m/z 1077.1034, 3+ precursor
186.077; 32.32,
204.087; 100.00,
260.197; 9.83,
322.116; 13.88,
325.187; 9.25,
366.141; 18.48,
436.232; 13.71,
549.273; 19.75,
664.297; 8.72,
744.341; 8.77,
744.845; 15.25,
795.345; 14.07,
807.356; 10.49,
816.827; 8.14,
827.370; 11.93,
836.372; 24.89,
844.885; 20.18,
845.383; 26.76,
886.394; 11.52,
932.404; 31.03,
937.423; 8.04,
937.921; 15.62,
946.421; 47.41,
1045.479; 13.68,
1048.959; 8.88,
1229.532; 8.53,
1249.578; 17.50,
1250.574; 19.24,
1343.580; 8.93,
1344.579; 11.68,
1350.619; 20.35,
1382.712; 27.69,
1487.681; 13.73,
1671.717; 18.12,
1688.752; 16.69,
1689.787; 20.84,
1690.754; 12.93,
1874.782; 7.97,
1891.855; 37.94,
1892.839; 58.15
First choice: SN(+1540.53)HTGFLHMDC(+57.02)EIK, 90%
Elemental formula: C129H205N23O68S2 | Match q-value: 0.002 | Observed mass: 3228.288 Da | Order taken from the database: S1-N2, G5-F6, C11-E12, I13-K14
Assigned peaks: 204.087 [ox HexNAc], 946.421 [Y1^2], 1891.855 [Y1], 186.077 [ox HexNAc-H2O], 932.404 [y7], 845.383 [Y0^2 isotope], 1350.619 [y11], 844.885 [Y0^2], 549.273 [y4], 1250.574 [y10 isotope], 366.141 [ox HexHexNAc], 1249.578 [y10], 1688.752 [Y0], 744.845 [y12^2 isotope], 795.345 [y6], 322.116 [b3-NH3], 1487.681 [y12], 1045.479 [y8], 260.197 [y2], 744.341 [y12^2], 664.297 [y5]

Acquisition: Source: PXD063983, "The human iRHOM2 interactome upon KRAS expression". Species: Homo sapiens. Recorded for this sample: material: cells (anti-HA immunoprecipitate); genotype: HA-iRhom2 wild type; treatment: GFP control; medium: DMEM high glucose with 10% FBS; extract: anti-HA pull-down, on-bead tryptic digest. Protein digestion was performed with trypsin. Spectra were acquired by HCD fragmentation; the instrument was Q Exactive.